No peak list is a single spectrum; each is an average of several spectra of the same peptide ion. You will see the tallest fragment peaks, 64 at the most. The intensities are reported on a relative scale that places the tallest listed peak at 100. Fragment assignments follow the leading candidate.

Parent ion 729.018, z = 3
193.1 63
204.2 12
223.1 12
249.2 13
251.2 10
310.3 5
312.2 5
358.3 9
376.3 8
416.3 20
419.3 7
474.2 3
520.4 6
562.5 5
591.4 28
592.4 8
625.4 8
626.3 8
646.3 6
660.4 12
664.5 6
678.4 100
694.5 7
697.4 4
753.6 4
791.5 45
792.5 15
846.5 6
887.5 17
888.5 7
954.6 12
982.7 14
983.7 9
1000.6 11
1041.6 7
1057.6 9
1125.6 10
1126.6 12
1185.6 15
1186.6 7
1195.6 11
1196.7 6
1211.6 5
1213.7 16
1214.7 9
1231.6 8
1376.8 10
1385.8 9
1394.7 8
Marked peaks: 193.1 is a2, 204.2 is y2, 358.3 is y4-NH3, 419.3 is b4-H2O, 520.4 is b10-H2O 2+, 591.4 is y6, 592.4 is y6 isotope, 660.4 is y7-H2O, 678.4 is y7, 791.5 is y8, 792.5 is y8 isotope, 887.5 is b8, 888.5 is b8 isotope, 954.6 is y9, 1000.6 is b9, 1041.6 is y10, 1057.6 is b10, 1126.6 is b11-H2O, 1185.6 is y12, 1186.6 is y12 isotope, 1213.7 is b12-H2O, 1214.7 is b12-H2O isotope, 1231.6 is b12, 1376.8 is b13-H2O, 1385.8 is y14, 1394.7 is b13
Proposed sequence: GYESIIHSIGSSYLSTDGNGK
Probability: 0.99
Modifications: none
Molecular formula: C94H145N25O35
Calculated monoisotopic mass: 2184.0335 Da
Intensity explained: 71%
Bond coverage: 10 of 20
Residues the ladder does not order: G1-H7, T16-N19, G20-K21

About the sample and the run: The sample comes from Zea mays. The technique used to fragment the peptides was HCD. MS2 resolution: low (0.5 m/z tolerance).